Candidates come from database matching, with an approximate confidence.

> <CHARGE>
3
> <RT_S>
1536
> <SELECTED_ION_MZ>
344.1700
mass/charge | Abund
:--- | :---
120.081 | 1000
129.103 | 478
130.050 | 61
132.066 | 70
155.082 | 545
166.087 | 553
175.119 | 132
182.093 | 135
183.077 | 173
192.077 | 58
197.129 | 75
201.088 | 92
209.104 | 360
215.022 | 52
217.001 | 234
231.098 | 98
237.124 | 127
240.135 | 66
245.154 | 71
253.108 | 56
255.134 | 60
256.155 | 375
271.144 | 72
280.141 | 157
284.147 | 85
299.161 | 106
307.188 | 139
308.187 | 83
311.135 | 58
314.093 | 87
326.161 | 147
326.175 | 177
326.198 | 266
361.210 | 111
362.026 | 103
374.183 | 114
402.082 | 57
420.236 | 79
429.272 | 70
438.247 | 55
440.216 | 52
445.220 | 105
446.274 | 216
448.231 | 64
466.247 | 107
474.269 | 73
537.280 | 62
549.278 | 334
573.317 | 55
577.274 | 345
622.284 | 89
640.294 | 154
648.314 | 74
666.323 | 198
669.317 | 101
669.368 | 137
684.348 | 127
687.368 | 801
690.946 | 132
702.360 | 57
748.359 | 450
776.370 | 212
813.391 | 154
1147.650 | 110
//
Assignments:
- 166.087: y1
- 237.124: y2
- 374.183: y3
- 445.220: y4
- 573.317: y5
- 702.360: y6
- 684.348: y6-18
- 813.391: y7-18
- 182.093: b2-18
- 183.077: b2-17
- 311.135: b3-18
- 640.294: b6-17
- 776.370: b7-18
- 280.141: int(AHA)
- 120.081: immonium F
ID: QAEEKAHAF
Estimated probability: 0.99
Precursor mass error: +0.2 ppm
Explained intensity: 29%
Bond coverage: 6 of 8
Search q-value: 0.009
Protein: Plectin (PLEC, Q15149)
Protein positions: 2185-2193
Organism: Homo sapiens
Observed mass: 1029.488 Da
Order taken from the database: Q1-E3

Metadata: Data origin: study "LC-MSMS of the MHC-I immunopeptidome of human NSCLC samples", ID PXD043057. The sample was prepared from Homo sapiens. Experimental condition: material: lung tumor tissue; clinical group: non-small cell lung carcinoma; extract: MHC class I immunoprecipitation (W6/32), eluted peptides. The spectra come from peptides that were not subjected to protease digestion. The spectra were recorded on orbitrap.